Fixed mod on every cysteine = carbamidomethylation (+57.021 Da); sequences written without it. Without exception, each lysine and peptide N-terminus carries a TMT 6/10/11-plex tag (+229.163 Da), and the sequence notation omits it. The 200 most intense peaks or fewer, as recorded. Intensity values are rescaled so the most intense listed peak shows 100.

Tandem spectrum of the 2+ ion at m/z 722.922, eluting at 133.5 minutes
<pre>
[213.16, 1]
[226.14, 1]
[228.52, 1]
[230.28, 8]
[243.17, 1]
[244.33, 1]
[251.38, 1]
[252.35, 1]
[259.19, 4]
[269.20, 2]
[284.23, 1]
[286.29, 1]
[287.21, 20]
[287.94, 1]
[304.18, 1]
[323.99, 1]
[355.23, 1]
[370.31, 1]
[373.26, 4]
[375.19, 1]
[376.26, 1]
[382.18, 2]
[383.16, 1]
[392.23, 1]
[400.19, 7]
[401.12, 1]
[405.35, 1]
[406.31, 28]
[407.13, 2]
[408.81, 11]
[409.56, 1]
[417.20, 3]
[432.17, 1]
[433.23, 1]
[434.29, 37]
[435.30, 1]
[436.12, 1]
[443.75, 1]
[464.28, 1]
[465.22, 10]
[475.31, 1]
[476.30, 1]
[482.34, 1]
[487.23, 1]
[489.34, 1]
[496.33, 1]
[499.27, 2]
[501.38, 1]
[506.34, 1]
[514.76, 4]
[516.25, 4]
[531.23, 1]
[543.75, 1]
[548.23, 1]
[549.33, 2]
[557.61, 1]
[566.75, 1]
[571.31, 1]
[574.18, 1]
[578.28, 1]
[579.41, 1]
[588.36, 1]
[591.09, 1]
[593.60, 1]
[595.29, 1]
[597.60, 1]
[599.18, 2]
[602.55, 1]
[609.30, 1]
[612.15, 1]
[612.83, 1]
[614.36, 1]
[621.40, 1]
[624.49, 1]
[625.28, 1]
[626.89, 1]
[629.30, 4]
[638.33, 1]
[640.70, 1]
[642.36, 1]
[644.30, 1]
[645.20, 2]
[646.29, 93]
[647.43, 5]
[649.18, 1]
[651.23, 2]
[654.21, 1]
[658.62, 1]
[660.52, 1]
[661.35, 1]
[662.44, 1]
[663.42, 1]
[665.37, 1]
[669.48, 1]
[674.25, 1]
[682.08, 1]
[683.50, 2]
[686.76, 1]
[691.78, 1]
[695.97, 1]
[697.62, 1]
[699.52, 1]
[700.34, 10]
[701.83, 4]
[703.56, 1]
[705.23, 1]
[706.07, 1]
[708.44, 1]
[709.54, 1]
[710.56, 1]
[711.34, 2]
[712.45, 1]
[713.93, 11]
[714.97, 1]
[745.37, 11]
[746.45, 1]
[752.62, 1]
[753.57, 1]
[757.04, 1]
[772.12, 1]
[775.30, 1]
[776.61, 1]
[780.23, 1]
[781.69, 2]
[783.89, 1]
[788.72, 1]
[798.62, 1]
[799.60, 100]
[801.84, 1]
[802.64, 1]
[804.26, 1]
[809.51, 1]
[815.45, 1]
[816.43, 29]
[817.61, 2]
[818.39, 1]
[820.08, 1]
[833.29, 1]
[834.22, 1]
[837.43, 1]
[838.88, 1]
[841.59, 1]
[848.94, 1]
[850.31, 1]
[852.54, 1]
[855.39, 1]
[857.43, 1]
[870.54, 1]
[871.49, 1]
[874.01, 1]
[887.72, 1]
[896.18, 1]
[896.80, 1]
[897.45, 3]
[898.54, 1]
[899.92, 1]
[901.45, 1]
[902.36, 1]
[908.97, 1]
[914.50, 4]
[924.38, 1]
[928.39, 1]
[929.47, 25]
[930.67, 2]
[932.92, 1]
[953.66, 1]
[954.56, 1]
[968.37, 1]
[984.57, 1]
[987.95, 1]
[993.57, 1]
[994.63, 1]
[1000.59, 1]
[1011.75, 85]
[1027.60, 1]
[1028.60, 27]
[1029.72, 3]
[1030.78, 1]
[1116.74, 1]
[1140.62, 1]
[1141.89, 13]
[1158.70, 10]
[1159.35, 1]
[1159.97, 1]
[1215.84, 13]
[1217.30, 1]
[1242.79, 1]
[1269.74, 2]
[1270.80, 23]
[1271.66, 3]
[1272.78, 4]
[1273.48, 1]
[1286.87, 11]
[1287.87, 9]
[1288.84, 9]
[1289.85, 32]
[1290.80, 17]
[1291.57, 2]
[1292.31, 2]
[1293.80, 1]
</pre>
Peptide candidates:
* GFPDVALVLER	near certain
Modified residues: only the fixed ones
Chemical formula: C64[13C]4H110N15[15N]O18
Monoisotopic mass: 1443.8289 Da
Bonds covered: 10 of 10
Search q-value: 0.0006
Neutral mass: 1443.829 Da
Peak assignments: a1 = 259.19, b1 = 287.21, a2 = 406.31, y3 = 417.20, b2 = 434.29, b2 M+1 = 435.30, y4-NH3 = 499.27, y4 = 516.25, b4 = 646.29, b4 M+1 = 647.43, y6 = 700.34, precursor-H2O(2+) = 713.93, b5 = 745.37, b5 M+1 = 746.45, y7 = 799.60, b6 = 816.43, b6 M+1 = 817.61, y8-NH3 = 897.45, y8-NH3 M+1 = 898.54, y8 = 914.50, b7 = 929.47, y9 = 1011.75, b8 = 1028.60, b8 M+1 = 1029.72, b9 = 1141.89, y10 = 1158.70, b10 = 1270.80, b10 M+1 = 1271.66

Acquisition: Taxon: Paratrimastix pyriformis. The sample: material: cells; tmt channels: differential centrifugation subcellular fractions (LOPIT). Proteins were digested with trypsin. These are CID spectra acquired on Orbitrap Fusion. Expect fragment mass errors of up to 0.5 m/z.